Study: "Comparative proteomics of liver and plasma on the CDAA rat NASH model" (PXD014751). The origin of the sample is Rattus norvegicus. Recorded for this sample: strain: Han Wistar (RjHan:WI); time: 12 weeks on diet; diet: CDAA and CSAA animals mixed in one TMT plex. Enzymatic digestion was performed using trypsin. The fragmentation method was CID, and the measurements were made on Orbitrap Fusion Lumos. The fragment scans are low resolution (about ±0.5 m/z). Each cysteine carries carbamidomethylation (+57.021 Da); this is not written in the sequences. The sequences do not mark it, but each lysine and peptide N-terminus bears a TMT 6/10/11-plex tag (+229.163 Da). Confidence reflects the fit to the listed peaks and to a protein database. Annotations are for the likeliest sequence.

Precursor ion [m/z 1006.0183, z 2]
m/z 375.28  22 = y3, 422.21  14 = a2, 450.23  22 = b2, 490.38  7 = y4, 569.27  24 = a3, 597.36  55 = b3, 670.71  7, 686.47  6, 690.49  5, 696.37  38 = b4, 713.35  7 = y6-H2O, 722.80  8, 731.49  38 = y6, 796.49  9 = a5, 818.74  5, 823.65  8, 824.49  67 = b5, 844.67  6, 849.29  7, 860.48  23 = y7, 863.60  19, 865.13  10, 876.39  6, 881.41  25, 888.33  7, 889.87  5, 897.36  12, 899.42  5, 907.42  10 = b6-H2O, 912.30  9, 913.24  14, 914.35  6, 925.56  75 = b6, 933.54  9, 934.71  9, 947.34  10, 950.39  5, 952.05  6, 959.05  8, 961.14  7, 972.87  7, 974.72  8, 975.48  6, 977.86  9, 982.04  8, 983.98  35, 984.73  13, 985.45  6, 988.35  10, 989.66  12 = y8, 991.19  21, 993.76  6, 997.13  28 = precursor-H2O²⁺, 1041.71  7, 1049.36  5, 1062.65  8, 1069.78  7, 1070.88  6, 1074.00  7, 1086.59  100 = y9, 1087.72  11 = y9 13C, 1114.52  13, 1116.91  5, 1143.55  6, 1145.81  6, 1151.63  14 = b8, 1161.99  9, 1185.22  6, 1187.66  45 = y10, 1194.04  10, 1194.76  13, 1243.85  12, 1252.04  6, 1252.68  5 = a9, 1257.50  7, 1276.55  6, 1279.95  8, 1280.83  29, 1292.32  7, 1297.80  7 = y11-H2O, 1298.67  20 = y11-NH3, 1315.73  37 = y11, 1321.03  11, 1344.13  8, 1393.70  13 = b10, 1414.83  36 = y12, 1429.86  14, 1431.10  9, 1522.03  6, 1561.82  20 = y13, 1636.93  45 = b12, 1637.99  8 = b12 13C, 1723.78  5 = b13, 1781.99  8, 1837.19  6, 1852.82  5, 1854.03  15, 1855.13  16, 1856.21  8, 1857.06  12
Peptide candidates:
* GYFVQTPEELQDSLR (confidence 99%)
Mods: only the fixed ones; Calculated monoisotopic mass: 2010.0261 Da; Intensity explained: 56%; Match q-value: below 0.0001; Neutral mass: 2010.022 Da